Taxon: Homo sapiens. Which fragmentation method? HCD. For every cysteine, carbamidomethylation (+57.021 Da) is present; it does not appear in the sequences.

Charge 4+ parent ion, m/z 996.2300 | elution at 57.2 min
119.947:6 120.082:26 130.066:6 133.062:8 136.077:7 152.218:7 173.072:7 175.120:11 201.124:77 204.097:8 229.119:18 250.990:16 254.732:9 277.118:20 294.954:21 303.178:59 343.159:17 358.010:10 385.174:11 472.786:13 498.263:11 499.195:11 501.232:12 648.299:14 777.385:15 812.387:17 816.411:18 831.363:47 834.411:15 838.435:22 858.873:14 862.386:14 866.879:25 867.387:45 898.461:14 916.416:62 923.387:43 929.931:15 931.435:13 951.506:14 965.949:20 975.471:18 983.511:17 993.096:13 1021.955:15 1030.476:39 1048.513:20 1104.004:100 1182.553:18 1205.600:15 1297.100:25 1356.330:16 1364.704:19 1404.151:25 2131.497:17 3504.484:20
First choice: DLGGGTFDVSLLTIDNGVFEVVATNGDTHLGGEDFDQR selected as M+1
Probability: 65%
Next best: DLGGGTFDVSLLTIDN(+0.98)GVFEVVATNGDTHLGGEDFDQR (prob. 20%)
The extra dalton could be deamidation or an isotope peak.
Precursor neutral mass: 3980.891 Da (M+1 peak)
Fragment annotation, assuming the first:
119.947 6 ?
120.082 26 imm. F
130.066 6 ?
133.062 8 ?
136.077 7 ?
152.218 7 ?
173.072 7 ?
175.120 11 y1
201.124 77 a2
204.097 8 ?
229.119 18 b2
250.990 16 ?
254.732 9 ?
277.118 20 internal FE
294.954 21 ?
303.178 59 y2
343.159 17 b4
358.010 10 ?
385.174 11 ?
472.786 13 ?
498.263 11 ?
499.195 11 ?
501.232 12 b6
648.299 14 b7
777.385 15 ?
812.387 17 ?
816.411 18 ?
831.363 47 y15 2+
834.411 15 ?
838.435 22 ?
858.873 14 ?
862.386 14 ?
866.879 25 y16 2+
867.387 45 y16 2+ isotope
898.461 14 ?
916.416 62 y17 2+
923.387 43 y8
929.931 15 ?
931.435 13 ?
951.506 14 ?
965.949 20 y18 2+
975.471 18 ?
983.511 17 ?
993.096 13 ?
1021.955 15 y19-NH3 2+
1030.476 39 y19 2+
1048.513 20 ?
1104.004 100 y20 2+
1182.553 18 ?
1205.600 15 ?
1297.100 25 ?
1356.330 16 ?
1364.704 19 ?
1404.151 25 ?
2131.497 17 ?
3504.484 20 ?